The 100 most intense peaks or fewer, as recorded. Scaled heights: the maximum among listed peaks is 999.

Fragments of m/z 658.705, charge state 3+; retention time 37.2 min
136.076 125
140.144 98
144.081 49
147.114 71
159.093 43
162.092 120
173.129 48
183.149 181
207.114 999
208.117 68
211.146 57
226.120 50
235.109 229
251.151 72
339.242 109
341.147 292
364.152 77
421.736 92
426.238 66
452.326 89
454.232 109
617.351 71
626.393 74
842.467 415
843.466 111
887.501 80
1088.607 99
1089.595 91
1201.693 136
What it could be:
1. SFEAPIKLVFPQDLLEK, probability 90%
Modified residues: none
Formula: C94H148N20O26
Calculated monoisotopic mass: 1973.0874 Da
Matched intensity: 79%
Backbone bonds with an ion: 7 of 16
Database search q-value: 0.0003
From protein: Signal peptide peptidase (HM13, Q8TCT9)
Protein's organism: Homo sapiens
Observed mass: 1973.093 Da
Order taken from the database: S1-F2, A4-K7, V9-F10, P11-Q12, D13-E16
Interpreted peaks:
147.11: y1+
617.35: y5+
842.47: y7+
421.74: y7++
1088.61: y9+
1201.69: y10+
235.11: b2+
364.15: b3+
207.11: a2+
183.15: int(PI-CO)
211.15: int(PI)
226.12: int(PQ)
339.24: int(PIK)
341.15: int(PQD)
452.33: int(PIKL)
454.23: int(PQDL)
208.12: a2+ isotope
843.47: y7+ isotope

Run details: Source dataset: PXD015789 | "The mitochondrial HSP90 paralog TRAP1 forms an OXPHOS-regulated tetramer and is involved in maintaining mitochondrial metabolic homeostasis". This sample is of Homo sapiens origin. Sample conditions: strain: HEK293T; material: mitochondrial lysate pull-down; treatment: bait: TRAP1 wild type. Digestion enzyme: trypsin. The fragmentation method was HCD, and the measurements were made on Q Exactive.